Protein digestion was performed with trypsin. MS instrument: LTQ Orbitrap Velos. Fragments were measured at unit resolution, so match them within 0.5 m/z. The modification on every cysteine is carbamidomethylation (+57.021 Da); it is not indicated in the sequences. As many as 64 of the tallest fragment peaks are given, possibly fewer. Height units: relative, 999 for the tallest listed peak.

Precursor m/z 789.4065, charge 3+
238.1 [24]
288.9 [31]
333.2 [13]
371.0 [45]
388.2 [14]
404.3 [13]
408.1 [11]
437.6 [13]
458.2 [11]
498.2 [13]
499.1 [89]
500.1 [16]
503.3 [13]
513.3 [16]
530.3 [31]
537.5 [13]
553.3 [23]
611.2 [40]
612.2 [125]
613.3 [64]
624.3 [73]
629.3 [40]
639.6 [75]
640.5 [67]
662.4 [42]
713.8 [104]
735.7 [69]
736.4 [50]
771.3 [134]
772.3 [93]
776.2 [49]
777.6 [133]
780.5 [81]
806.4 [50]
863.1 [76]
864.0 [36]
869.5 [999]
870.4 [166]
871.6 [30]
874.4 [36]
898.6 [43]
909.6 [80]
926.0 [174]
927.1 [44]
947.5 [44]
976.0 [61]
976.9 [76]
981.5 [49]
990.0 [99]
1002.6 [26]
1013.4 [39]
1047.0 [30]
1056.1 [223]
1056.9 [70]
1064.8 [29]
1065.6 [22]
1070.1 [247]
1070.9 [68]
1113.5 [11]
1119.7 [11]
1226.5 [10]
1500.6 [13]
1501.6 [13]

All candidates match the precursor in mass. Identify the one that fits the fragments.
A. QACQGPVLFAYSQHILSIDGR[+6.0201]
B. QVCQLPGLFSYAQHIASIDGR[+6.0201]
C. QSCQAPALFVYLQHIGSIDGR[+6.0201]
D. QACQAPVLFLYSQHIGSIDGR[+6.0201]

B, sequence QVCQLPGLFSYAQHIASIDGR[+6.0201]. Matched b and y ions per candidate: 5 for A, 18 for B, 4 for C and 5 for D.

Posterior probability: 0.99
Ion assignments: 238.1 -> y2+, 553.3 -> y5+, 624.3 -> y6+, 874.4 -> y8+, 1002.6 -> y9+, 662.4 -> y12++, 869.5 -> y16++, 926.0 -> y17++, 990.0 -> y18++, 1070.1 -> y19++, 713.8 -> y19+++, 388.2 -> b3+, 629.3 -> b5+, 371.0 -> b3-NH3+, 499.1 -> b4-NH3+, 611.2 -> b5-H2O+, 806.4 -> b14-H2O++, 863.1 -> b15-H2O++, 898.6 -> b16-H2O++, 1056.1 -> b19-H2O++, 500.1 -> b4-NH3+ isotope